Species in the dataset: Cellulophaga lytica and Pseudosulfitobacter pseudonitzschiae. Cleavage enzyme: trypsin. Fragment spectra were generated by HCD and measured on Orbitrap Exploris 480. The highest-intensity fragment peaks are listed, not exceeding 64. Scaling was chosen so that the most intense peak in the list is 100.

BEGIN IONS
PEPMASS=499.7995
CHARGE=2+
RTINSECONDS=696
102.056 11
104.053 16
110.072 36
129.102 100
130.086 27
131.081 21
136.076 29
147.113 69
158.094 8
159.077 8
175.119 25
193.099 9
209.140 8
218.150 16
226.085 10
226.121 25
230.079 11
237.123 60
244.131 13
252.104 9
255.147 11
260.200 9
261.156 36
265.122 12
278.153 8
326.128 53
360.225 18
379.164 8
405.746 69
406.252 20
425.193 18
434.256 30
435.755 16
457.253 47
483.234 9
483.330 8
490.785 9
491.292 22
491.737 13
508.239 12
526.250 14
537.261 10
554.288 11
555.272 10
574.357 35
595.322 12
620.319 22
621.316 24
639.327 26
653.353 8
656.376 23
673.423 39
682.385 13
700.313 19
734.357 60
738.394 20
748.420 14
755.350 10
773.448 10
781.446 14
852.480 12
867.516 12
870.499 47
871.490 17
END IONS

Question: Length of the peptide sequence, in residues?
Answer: Residues: 9.

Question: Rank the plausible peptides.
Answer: KPDEIVVAK (very strong, 99%)

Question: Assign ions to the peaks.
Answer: 129.102 = y1-H2O; 147.113 = y1; 870.499 = y8; 130.086 = y1-NH3; 491.292 = precursor-NH3++; 218.150 = y2; 435.755 = y8++; 781.446 = b7; 682.385 = b6; 852.480 = b8; 102.056 = immonium E; 773.448 = y7; 490.785 = precursor-H2O++
Another precursor seems to contribute: MGHVTIVNK/2 at m/z 499.78, with 261.156 = y2; 326.128 = b3; 360.225 = y3; 526.250 = b5; 574.357 = y5; 639.327 = b6; 673.423 = y6